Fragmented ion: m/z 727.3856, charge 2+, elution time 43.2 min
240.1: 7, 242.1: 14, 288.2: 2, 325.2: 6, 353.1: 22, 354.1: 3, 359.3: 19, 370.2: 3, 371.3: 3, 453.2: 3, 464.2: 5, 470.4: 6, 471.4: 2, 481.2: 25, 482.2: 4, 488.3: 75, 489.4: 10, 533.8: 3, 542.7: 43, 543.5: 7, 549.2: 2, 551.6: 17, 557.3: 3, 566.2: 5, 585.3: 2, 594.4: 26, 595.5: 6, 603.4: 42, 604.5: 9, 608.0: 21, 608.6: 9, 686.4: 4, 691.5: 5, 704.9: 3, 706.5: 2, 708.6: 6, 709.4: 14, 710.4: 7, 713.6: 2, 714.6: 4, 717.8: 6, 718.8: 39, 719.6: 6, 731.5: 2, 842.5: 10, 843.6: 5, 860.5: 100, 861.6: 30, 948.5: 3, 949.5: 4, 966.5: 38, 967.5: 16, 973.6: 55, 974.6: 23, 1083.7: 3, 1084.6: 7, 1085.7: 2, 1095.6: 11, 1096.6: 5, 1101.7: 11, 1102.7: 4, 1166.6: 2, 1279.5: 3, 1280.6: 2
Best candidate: (-17.03)-QQIQIEKDEAIR, probability 99%
Mods: cyclisation to pyroglutamate on the N-terminus
Theoretical neutral mass: 1452.7573 Da
Precursor mass error: -0.4 ppm
Matched intensity: 81%
Cleavages seen: 10 of 11
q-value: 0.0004
Stretches of unproven order: Q1-Q2
Fragment annotation:
| m/z | ion |
|---|---|
| 860.5 | y7 |
| 488.3 | y4 |
| 973.6 | y8 |
| 603.4 | y5 |
| 718.8 | precursor-H2O++ |
| 966.5 | b8 |
| 861.6 | y7 M+1 |
| 594.4 | b5 |
| 481.2 | b4 |
| 974.6 | y8 M+1 |
| 353.1 | b3 |
| 608.0 | y10++ |
| 359.3 | y3 |
| 551.6 | y9++ |
| 967.5 | b8 M+1 |
| 1095.6 | b9 |
| 1101.7 | y9 |
| 489.4 | y4 M+1 |
| 842.5 | y7-H2O |
| 604.5 | y5 M+1 |
| 240.1 | b2 |
| 1084.6 | y9-NH3 |
| 325.2 | a3 |
| 595.5 | b5 M+1 |
| 470.4 | y4-H2O |
| 464.2 | b4-NH3 |
| 1096.6 | b9 M+1 |
| 843.6 | y7-H2O M+1 |
| 1102.7 | y9 M+1 |
| 482.2 | b4 M+1 |
| 949.5 | b8-NH3 |
| 354.1 | b3 M+1 |
| 1279.5 | b11 |
| 948.5 | b8-H2O |
| 1083.7 | y9-H2O |
| 288.2 | y2 |
| 1166.6 | b10 |
| 585.3 | y5-H2O |
| 1085.7 | y9-NH3 M+1 |
| 1280.6 | b11 M+1 |
| 731.5 | y6 |

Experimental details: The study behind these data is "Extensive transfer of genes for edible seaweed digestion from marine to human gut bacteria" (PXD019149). Organism: Bacteroides thetaiotaomicron. Sample details: strain: 3731. Proteolytic enzyme: trypsin. MS2 spectra: CID, acquired on LTQ Orbitrap Classic. Expect fragment mass errors of up to 0.5 m/z.